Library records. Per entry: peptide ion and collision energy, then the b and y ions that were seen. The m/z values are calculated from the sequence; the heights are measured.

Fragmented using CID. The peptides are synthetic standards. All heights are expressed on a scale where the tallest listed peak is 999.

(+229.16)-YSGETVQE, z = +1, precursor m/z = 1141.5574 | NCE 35
-----
994.50 [999] = b7+
866.45 [949] = b6+
767.38 [729] = b5+
749.33 [180] = y7+
666.33 [500] = b4+
537.29 [70] = b3+
480.27 [110] = b2+
393.23 [100] = b1+
-----

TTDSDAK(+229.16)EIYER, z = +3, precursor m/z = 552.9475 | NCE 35
-----
948.48 [10] = b7+
778.39 [60] = y11++
741.86 [30] = b11++
727.87 [999] = y10++
709.35 [90] = y5+
677.34 [10] = b10++
670.36 [200] = y9++
626.84 [100] = y8++
595.81 [80] = b9++
591.23 [10] = b6+
580.31 [70] = y4+
569.33 [110] = y7++
539.27 [80] = b8++
533.81 [70] = y6++
520.19 [40] = b5+
474.75 [50] = b7++
467.22 [170] = y3+
405.16 [10] = b4+
318.13 [20] = b3+
304.16 [20] = y2+
203.10 [50] = b2+
175.12 [30] = y1+
-----

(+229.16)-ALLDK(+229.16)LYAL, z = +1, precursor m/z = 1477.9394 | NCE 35
-----
1346.84 [999] = b8+
1275.81 [989] = b7+
1177.74 [130] = y8+
1112.74 [739] = b6+
1064.66 [80] = y7+
999.66 [500] = b5+
951.57 [80] = y6+
836.54 [450] = y5+
642.40 [270] = b4+
527.38 [30] = b3+
-----

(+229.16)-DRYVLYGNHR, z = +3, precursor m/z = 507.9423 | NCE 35
-----
1210.64 [91] = b8+
858.46 [91] = y7+
759.39 [136] = y6+
674.35 [908] = b9++
664.36 [45] = b3+
646.31 [272] = y5+
605.82 [636] = b8++
589.31 [227] = y9++
548.80 [227] = b7++
520.29 [45] = b6++
501.30 [999] = b2+
483.24 [409] = y4+
438.76 [182] = b5++
429.73 [272] = y7++
426.22 [91] = y3+
382.22 [91] = b4++
380.20 [45] = y6++
345.20 [500] = b1+
332.68 [45] = b3++
323.66 [45] = y5++
312.18 [45] = y2+
251.15 [182] = b2++
175.12 [272] = y1+
-----

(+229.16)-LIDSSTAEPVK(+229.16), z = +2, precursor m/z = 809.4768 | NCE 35
-----
1275.70 [140] = y10+
1242.68 [130] = b10+
1162.62 [180] = y9+
1143.61 [20] = b9+
1047.59 [819] = y8+
1046.56 [619] = b8+
960.56 [90] = y7+
917.51 [130] = b7+
873.52 [150] = y6+
846.48 [80] = b6+
772.48 [120] = y5+
745.43 [110] = b5+
701.44 [120] = y4+
658.40 [90] = b4+
572.40 [999] = y3+
571.37 [899] = b3+
475.34 [40] = y2+
456.34 [130] = b2+
376.28 [290] = y1+
343.25 [180] = b1+
-----

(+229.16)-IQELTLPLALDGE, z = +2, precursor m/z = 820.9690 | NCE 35
-----
1321.83 [30] = b10+
1298.68 [10] = y12+
1208.75 [80] = b9+
1137.71 [90] = b8+
1041.58 [30] = y10+
928.50 [360] = y9+
927.57 [999] = b6+
827.45 [10] = y8+
814.49 [10] = b5+
714.37 [809] = y7+
713.44 [100] = b4+
600.36 [40] = b3+
504.23 [50] = y5+
471.31 [30] = b2+
433.19 [30] = y4+
320.11 [10] = y3+
-----

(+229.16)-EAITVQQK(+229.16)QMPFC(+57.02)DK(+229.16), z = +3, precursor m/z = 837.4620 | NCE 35
-----
1615.92 [30] = b10+
1484.88 [30] = b9+
1356.83 [15] = b8+
1154.55 [45] = y7+
1076.59 [288] = y14++
1068.06 [394] = b14++
1041.07 [91] = y13++
1026.49 [182] = y6+
1010.54 [61] = b13++
999.57 [30] = b7+
984.53 [242] = y12++
934.00 [136] = y11++
930.53 [61] = b12++
895.45 [651] = y5+
884.47 [151] = y10++
871.51 [197] = b6+
820.44 [136] = y9++
808.47 [999] = b10++
798.40 [61] = y4+
756.41 [136] = y8++
743.45 [681] = b5+
678.92 [197] = b8++
651.33 [106] = y3+
644.38 [136] = b4+
577.78 [45] = y7++
543.33 [106] = b3+
491.30 [61] = y2+
430.25 [151] = b2+
399.70 [15] = y4++
376.28 [500] = y1+
359.21 [151] = b1+
-----

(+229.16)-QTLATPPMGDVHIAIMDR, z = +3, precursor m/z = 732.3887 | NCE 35
-----
1451.71 [46] = y13+
1354.66 [149] = y12+
1340.71 [126] = b11+
1257.61 [80] = y11+
1241.64 [161] = b10+
1126.61 [172] = b9+
1069.59 [80] = b8+
1011.02 [436] = b17++
954.52 [253] = y8+
953.51 [23] = b16++
938.55 [23] = b7+
919.47 [69] = y17++
887.99 [172] = b15++
868.94 [23] = y16++
855.45 [448] = y7+
841.50 [69] = b6+
831.45 [253] = b14++
812.40 [69] = y15++
795.93 [425] = b13++
776.88 [149] = y14++
744.45 [999] = b5+
739.39 [310] = b12++
726.36 [321] = y13++
718.39 [953] = y6+
677.83 [344] = y12++
643.40 [448] = b4+
629.31 [149] = y11++
605.31 [609] = y5+
572.36 [218] = b3+
563.79 [80] = y10++
535.28 [69] = y9++
534.27 [161] = y4+
477.76 [218] = y8++
459.28 [115] = b2+
428.23 [172] = y7++
421.19 [149] = y3+
358.23 [138] = b1+
-----

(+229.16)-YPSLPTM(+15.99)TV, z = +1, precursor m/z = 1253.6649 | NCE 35
-----
1136.59 [170] = b8+
1035.54 [130] = b7+
888.50 [120] = b6+
861.44 [789] = y8+
787.46 [20] = b5+
690.40 [999] = b4+
677.35 [70] = y6+
577.32 [200] = b3+
564.27 [250] = y5+
490.29 [30] = b2+
393.23 [110] = b1+
-----

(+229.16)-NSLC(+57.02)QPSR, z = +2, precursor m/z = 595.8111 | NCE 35
-----
1016.50 [250] = b7+
929.47 [589] = b6+
847.41 [380] = y7+
832.42 [999] = b5+
760.38 [160] = y6+
704.36 [310] = b4+
647.29 [160] = y5+
544.33 [380] = b3+
487.26 [160] = y4+
431.25 [260] = b2+
359.20 [200] = y3+
344.21 [220] = b1+
324.15 [60] = y5++
262.15 [20] = y2+
175.12 [60] = y1+
-----

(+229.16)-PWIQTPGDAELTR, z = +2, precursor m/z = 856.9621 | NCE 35
-----
1538.81 [60] = b12+
1437.76 [30] = b11+
1386.70 [70] = y12+
1324.67 [130] = b10+
1200.62 [210] = y11+
1195.63 [40] = b9+
1124.59 [709] = b8+
1087.54 [210] = y10+
1009.57 [30] = b7+
959.48 [240] = y9+
761.38 [60] = y7+
754.44 [460] = b4+
704.36 [30] = y6+
626.39 [410] = b3+
600.81 [30] = y11++
589.33 [999] = y5+
544.27 [10] = y10++
518.29 [20] = y4+
513.30 [280] = b2+
389.25 [110] = y3+
-----

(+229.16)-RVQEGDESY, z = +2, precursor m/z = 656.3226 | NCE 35
-----
1130.56 [10] = b8+
1043.53 [30] = b7+
914.49 [40] = b6+
742.44 [20] = b4+
613.40 [40] = b3+
565.79 [190] = b8++
522.27 [200] = b7++
513.18 [20] = y4+
485.34 [20] = b2+
457.75 [999] = b6++
400.23 [20] = b5++
386.27 [30] = b1+
371.72 [60] = b4++
269.11 [20] = y2+
-----